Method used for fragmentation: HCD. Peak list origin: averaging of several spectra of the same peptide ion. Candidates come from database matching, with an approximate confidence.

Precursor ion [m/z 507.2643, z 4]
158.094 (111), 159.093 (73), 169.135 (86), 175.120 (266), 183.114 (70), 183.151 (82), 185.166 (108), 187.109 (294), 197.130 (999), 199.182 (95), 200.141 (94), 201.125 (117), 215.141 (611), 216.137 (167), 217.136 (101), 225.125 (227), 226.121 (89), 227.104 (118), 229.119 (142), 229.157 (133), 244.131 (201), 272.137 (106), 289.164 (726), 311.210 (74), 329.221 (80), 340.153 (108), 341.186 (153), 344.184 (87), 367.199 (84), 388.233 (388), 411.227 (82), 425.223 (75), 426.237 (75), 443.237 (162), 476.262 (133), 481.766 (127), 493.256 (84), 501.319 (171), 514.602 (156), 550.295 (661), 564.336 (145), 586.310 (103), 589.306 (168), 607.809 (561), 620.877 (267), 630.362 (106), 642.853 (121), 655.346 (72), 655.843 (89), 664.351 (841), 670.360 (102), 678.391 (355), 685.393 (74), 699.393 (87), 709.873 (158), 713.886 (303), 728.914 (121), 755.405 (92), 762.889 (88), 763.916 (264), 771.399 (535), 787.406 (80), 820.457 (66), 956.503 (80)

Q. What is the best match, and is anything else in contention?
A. {"EIELDVLDHLRAEGFNR": "99%"}

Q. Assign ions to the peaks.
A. y1 (175.120), y2 (289.164), y4 (493.256), y7++ (425.223), y8++ (481.766), y9++ (550.295), y9+++ (367.199), y10++ (607.809), y11++ (664.351), y11+++ (443.237), y12++ (713.886), y12+++ (476.262), y13++ (771.399), y13+++ (514.602), y1-NH3 (158.094), y2-NH3 (272.137), y11-H2O++ (655.346), y11-NH3++ (655.843), y13-NH3++ (762.889), b2-H2O (225.125), b14-NH3++ (787.406), a2 (215.141), a3 (344.184), internal-LD-CO (201.125), internal-LD (229.119)

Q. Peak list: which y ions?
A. y1, y2, y4, y7, y8, y9, y10, y11, y12 and y13.

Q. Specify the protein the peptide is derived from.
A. Oxygen-independent coproporphyrinogen III oxidase (hemN, P32131), residues 150 to 166.

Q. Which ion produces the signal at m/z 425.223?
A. The peak at m/z 425.223 belongs to y7++, i.e. the last 7 residues (RAEGFNR), charge 2+.